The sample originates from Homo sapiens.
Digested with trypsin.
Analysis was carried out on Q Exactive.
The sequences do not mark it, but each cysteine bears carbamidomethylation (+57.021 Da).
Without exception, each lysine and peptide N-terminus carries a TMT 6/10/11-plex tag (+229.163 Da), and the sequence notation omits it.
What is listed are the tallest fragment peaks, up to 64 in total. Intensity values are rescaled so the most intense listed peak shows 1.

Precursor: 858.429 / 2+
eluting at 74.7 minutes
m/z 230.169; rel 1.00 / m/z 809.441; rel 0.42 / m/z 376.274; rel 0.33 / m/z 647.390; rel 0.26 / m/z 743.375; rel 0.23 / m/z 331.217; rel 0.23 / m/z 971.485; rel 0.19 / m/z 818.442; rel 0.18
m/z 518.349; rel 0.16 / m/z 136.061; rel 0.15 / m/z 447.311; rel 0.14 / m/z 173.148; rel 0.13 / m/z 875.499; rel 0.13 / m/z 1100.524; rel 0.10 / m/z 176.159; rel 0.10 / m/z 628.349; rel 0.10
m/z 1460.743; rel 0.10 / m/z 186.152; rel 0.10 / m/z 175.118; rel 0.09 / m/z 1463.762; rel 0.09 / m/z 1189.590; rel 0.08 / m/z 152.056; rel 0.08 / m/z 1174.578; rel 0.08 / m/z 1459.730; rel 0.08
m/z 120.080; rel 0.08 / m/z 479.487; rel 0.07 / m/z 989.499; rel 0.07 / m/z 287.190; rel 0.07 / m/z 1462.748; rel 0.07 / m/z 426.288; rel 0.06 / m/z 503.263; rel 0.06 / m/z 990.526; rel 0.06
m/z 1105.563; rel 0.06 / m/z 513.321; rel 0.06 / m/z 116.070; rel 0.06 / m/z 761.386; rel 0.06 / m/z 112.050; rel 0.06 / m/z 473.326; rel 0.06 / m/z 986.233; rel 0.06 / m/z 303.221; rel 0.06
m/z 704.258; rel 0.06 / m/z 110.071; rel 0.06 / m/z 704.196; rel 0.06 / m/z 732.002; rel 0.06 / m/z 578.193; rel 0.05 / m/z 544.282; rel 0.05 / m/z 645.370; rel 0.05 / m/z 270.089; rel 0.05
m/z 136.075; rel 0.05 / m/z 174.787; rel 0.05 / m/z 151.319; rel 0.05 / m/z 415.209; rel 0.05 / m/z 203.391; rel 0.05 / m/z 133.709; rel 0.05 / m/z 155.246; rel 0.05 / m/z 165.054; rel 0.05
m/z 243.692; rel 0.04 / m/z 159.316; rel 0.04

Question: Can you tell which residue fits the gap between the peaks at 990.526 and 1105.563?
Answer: Peak-to-peak difference 115.037; matches aspartate (D), residue mass 115.027.

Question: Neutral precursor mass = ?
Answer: The neutral mass is 1714.843 Da, from (m/z − 1.00728) × 2.

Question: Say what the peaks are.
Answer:
ion	m/z
cleaved tag	230.169
a1	303.221
b1	331.217
y1	376.274
b2-H2O	426.288
y2	447.311
b3-H3PO4	513.321
y3	518.349
b4-H3PO4	628.349
y4	647.390
b5-H3PO4	743.375
precursor-H3PO4++	809.441
y6	875.499
b7-H3PO4	971.485
y7	990.526
b8-H3PO4	1100.524
y8	1105.563
y9-H3PO4	1174.578

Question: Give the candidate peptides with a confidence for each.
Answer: TLS[Phospho]DDLDEAAK
Estimated probability: 98%
Not ruled out: none found

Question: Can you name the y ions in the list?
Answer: y1, y2, y3, y4, y6, y7 and y8.